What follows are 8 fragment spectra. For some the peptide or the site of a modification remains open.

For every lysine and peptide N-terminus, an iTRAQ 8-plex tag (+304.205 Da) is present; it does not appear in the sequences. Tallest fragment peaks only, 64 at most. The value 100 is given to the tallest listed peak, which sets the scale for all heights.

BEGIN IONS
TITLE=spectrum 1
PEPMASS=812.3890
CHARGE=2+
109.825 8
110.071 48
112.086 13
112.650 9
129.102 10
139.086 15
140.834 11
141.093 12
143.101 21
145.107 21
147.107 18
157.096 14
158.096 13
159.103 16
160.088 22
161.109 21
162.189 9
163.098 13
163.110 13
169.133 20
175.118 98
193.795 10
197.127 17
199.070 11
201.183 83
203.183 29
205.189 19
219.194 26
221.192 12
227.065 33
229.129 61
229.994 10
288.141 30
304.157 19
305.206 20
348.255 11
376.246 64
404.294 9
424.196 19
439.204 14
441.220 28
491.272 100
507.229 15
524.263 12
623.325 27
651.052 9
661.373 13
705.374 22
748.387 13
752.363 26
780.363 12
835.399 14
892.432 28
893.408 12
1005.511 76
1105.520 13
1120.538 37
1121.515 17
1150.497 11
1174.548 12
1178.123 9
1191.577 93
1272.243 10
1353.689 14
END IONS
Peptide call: ADLGM(ox)EVM(ox)HER [high, 99%]
Mass error: -4.0 ppm; Precursor neutral mass: 1622.763 Da; Residues whose order the peaks leave open: L3-G4, M5-M8
Peak identities:
H immonium 110.071
R-NH3 immonium 112.086
y(1) 175.118
y(2) 304.157
a(1) 348.255
b(1) 376.246
y(3)-NH3 424.196
y(3) 441.220
b(2) 491.272
b(4) 661.373
y(6)-CH4SO 752.363

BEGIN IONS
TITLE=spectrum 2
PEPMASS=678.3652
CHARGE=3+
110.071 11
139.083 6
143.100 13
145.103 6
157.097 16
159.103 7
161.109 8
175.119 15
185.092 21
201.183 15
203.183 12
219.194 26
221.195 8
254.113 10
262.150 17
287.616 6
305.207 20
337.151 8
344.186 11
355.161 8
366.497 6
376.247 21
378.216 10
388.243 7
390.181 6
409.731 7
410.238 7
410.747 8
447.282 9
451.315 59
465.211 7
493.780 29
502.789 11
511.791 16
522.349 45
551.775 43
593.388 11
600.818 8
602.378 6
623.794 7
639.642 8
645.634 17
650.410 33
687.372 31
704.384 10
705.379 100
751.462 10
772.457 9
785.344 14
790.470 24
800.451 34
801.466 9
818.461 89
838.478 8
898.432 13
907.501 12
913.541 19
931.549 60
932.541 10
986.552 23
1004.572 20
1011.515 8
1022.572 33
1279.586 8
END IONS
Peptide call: AAS(ph)GNIIPSSTGAAK [fairly high, 95%]
Mass error: -3.8 ppm; Precursor neutral mass: 2032.074 Da; Residues whose order the peaks leave open: S3-N5, P8-S9
Peak identities:
b(1) 376.247
y(6)-H2O 2+ 410.747
b(2) 447.282
y(1) 451.315
y(8)-H2O 2+ 502.789
y(8) 2+ 511.791
y(2) 522.349
y(3) 593.388
y(4) 650.410
b(5)-H3PO4 687.372
y(5) 751.462
b(5) 785.344
b(6)-H3PO4 800.451
y(6) 838.478
b(6) 898.432
y(7)-H2O 907.501
b(7)-H3PO4 913.541
y(8)-H2O 1004.572
b(7) 1011.515
y(8) 1022.572

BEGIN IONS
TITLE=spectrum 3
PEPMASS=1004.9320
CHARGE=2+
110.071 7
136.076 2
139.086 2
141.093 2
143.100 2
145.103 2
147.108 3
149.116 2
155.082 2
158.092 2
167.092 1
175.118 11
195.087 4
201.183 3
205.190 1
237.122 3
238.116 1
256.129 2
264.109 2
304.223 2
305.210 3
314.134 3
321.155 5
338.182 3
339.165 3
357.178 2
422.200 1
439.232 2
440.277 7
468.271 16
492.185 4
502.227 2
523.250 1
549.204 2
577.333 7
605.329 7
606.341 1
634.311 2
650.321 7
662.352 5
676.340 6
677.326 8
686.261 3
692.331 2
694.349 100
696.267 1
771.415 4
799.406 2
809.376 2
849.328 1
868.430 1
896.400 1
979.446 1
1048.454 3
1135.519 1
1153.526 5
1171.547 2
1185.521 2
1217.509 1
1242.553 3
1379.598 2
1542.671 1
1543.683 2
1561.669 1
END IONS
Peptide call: YHGHS(ph)M(ox)SDPGTTYR [fairly high, 95%]
Mass error: +2.1 ppm; Precursor neutral mass: 2007.849 Da; Residues whose order the peaks leave open: S5-M6, P9-T11
Peak identities:
H immonium 110.071
Y immonium 136.076
internal-PG 155.082
y(1)-NH3 158.092
internal-HG-CO 167.092
y(1) 175.118
internal-HG 195.087
internal-PGT-H2O 238.116
internal-PGT 256.129
tag ion 305.210
y(2)-NH3 321.155
y(2) 338.182
y(3)-NH3 422.200
y(3) 439.232
a(1) 440.277
b(1) 468.271
y(4)-NH3 523.250
a(2) 577.333
b(2) 605.329
b(3) 662.352
y(6)-H2O 676.340
y(6)-NH3 677.326
y(6) 694.349
a(4) 771.415
b(4) 799.406
y(7) 809.376
b(5)-H3PO4 868.430
y(8) 896.400
y(9)-CH4SO 979.446
b(8)-H3PO4 1217.509

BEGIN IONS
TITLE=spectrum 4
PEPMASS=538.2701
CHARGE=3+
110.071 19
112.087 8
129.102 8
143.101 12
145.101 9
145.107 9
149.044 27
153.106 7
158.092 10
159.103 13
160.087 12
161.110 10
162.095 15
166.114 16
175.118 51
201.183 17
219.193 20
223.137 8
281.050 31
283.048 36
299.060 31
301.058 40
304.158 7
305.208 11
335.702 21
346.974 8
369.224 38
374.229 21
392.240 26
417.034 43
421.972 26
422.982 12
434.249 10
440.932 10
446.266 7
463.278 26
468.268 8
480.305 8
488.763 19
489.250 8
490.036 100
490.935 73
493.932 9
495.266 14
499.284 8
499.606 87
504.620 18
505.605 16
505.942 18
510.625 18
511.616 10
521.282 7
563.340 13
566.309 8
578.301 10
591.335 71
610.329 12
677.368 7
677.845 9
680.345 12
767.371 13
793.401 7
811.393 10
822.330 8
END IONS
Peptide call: SAQLSNATS(ph)PPR [fairly high, 85%]; or SAQLSNAT(ph)SPPR [very low, 10%]
Mass error: -2.5 ppm; Precursor neutral mass: 1611.788 Da; Residues whose order the peaks leave open: L4-S5, N6-S9
Peak identities (first sequence):
R-NH3 immonium 112.087
y(1)-NH3 158.092
y(1) 175.118
tag ion 305.208
y(3) 369.224
b(1) 392.240
b(2) 463.278
precursor-H3PO4 3+ 505.605
precursor-H3PO4 3+ isotope 505.942
a(3) 563.340
b(3) 591.335
y(6)-H3PO4 610.329
y(8)-H3PO4 811.393
y(7) 822.330

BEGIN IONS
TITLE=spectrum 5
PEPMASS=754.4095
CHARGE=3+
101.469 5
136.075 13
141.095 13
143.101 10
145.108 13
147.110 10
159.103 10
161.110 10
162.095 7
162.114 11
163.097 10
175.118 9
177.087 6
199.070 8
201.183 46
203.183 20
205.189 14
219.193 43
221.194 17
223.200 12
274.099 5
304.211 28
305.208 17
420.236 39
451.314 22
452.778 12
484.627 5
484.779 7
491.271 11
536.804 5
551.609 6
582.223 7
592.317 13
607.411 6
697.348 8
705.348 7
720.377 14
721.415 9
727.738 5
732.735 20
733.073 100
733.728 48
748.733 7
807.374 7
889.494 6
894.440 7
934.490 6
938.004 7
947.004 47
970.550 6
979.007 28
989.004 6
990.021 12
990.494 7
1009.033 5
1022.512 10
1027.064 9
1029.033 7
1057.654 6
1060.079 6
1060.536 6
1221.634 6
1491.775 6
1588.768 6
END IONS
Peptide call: DATQSSYM(ox)SSKK [fairly high, 90%]
Mass error: -3.1 ppm; Precursor neutral mass: 2260.207 Da; Residues whose order the peaks leave open: Y7-K11
Peak identities:
Y immonium 136.075
tag ion 305.208
b(1) 420.236
y(1) 451.314
b(2) 491.271
b(3) 592.317
b(4) 720.377
precursor-CH4SO 3+ 733.073
precursor-NH3 3+ 748.733
b(6) 894.440

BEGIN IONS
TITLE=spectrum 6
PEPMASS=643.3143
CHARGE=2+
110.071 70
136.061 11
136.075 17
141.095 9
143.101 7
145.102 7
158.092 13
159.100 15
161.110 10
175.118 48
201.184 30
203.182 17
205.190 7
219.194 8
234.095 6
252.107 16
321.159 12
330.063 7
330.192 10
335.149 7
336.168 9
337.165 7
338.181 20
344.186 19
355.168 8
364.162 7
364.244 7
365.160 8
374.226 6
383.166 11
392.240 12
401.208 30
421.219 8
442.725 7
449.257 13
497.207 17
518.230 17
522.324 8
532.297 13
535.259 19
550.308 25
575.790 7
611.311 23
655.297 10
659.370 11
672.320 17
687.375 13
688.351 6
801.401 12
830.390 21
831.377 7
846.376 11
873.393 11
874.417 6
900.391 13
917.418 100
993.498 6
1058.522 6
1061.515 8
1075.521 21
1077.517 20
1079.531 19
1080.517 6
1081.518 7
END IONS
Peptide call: SGTHNM(ox)YR [high, 99%]
Mass error: -3.7 ppm; Precursor neutral mass: 1284.614 Da; Residues whose order the peaks leave open: none
Peak identities:
H immonium 110.071
Y immonium 136.075
y(1)-NH3 158.092
y(1) 175.118
y(2)-NH3 321.159
y(2) 338.181
b(4) 2+ 344.186
a(1) 364.244
b(1) 392.240
b(5) 2+ 401.208
b(2) 449.257
a(3) 522.324
b(3)-H2O 532.297
y(4)-CH4SO 535.259
b(3) 550.308
precursor-CH4SO 2+ 611.311
a(4) 659.370
b(4) 687.375
b(5) 801.401

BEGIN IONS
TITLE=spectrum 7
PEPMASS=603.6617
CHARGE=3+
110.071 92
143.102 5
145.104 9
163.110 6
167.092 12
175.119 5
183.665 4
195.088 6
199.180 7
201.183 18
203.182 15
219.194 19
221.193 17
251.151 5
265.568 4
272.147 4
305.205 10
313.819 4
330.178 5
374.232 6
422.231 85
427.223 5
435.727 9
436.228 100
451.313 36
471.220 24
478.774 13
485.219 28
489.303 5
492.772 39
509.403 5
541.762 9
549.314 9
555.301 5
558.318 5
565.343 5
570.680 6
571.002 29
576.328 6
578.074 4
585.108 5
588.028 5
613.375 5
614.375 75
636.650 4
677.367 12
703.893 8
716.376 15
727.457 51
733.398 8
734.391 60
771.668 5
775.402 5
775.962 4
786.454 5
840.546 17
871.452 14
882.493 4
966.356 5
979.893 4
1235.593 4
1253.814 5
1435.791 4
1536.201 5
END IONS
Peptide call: S(ph)TTTGHLIYK [medium, 80%]; or ST(ph)TTGHLIYK [very low, 10%]; or STT(ph)TGHLIYK [very low, 5%]
Precursor neutral mass: 1807.963 Da
Peak identities (first sequence):
H immonium 110.071
b(6)-H3PO4 2+ 436.228
y(1) 451.313
b(6) 2+ 485.219
y(5) 2+ 489.303
b(7)-H3PO4 2+ 492.772
b(7) 2+ 541.762
b(8)-H3PO4 2+ 549.314
precursor-H3PO4 3+ 571.002
b(3)-H3PO4 576.328
y(2) 614.375
b(4)-H3PO4 677.367
y(3) 727.457
b(5)-H3PO4 734.391
y(4) 840.546
b(6)-H3PO4 871.452

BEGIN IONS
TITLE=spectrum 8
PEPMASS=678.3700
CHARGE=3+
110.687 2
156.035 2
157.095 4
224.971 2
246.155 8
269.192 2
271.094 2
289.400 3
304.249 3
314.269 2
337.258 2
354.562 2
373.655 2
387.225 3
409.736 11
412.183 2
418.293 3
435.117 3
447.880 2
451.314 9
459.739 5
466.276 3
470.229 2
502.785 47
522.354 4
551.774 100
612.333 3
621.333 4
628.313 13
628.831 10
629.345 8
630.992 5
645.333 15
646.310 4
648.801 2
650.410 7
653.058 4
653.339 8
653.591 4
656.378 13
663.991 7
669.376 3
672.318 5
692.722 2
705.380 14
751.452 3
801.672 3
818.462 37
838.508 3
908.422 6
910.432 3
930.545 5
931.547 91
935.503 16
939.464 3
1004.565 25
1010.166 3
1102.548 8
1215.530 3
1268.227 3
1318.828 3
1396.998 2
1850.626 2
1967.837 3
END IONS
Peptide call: AASGNIIPSS(ph)TGAAK [low, 60%]; or AASGNIIPS(ph)STGAAK [very low, 35%]
Precursor neutral mass: 2032.088 Da
Peak identities (first sequence):
y(1) 451.314
y(8)-H3PO4 2+ 502.785
y(2) 522.354
y(8) 2+ 551.774
y(4) 650.410
b(5) 705.380
y(5) 751.452
b(6) 818.462
b(7) 931.547
y(8)-H3PO4 1004.565
y(8) 1102.548

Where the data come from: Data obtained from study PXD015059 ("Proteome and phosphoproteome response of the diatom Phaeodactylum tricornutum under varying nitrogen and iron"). Sample origin: Phaeodactylum tricornutum. Proteolytic enzyme: trypsin. The data come from LTQ Orbitrap Velos.